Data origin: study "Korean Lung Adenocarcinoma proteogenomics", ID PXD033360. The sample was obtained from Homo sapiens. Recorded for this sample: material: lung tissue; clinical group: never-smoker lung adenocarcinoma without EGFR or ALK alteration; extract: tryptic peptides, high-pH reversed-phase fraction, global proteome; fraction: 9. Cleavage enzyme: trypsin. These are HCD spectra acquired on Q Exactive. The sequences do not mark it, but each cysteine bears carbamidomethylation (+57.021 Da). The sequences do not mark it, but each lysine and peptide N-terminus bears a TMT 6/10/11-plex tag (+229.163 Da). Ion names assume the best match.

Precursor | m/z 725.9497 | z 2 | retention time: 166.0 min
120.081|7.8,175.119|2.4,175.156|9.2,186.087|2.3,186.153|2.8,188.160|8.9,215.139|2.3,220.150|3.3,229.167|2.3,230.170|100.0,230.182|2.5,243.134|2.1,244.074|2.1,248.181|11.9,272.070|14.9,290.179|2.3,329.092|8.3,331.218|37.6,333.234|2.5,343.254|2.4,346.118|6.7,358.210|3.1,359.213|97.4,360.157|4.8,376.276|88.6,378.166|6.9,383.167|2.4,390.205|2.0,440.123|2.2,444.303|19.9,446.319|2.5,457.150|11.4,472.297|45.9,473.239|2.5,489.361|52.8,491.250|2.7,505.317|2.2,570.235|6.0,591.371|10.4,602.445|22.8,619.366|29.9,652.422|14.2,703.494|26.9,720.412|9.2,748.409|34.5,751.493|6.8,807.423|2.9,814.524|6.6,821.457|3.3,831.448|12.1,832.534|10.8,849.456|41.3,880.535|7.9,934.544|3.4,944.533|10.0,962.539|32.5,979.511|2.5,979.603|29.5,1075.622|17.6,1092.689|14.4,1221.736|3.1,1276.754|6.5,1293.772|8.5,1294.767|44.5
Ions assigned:
m/z 120.08: F immonium
m/z 215.14: int TL
m/z 230.17: tag ion
m/z 331.22: a1
m/z 359.21: b1
m/z 360.16: int FET-H2O
m/z 376.28: y1
m/z 378.17: int FET
m/z 390.21: int IFE
m/z 444.30: a2
m/z 472.30: b2
m/z 489.36: y2
m/z 491.25: int IFET
m/z 591.37: a3
m/z 602.45: y3
m/z 619.37: b3
m/z 703.49: y4
m/z 720.41: a4
m/z 748.41: b4
m/z 814.52: y5-H2O
m/z 821.46: a5
m/z 831.45: b5-H2O
m/z 832.53: y5
m/z 849.46: b5
m/z 934.54: a6
m/z 944.53: b6-H2O
m/z 962.54: b6
m/z 979.60: y6
m/z 1075.62: b7
m/z 1092.69: y7
Best hit: EIFETLIK - firm, 99%
PTMs: only the fixed ones
Elemental formula: C63[13C]8H117N11[15N]2O18
Matched intensity: 78%
Backbone bonds with an ion: 7 of 7
Species: Homo sapiens
Precursor neutral mass: 1449.885 Da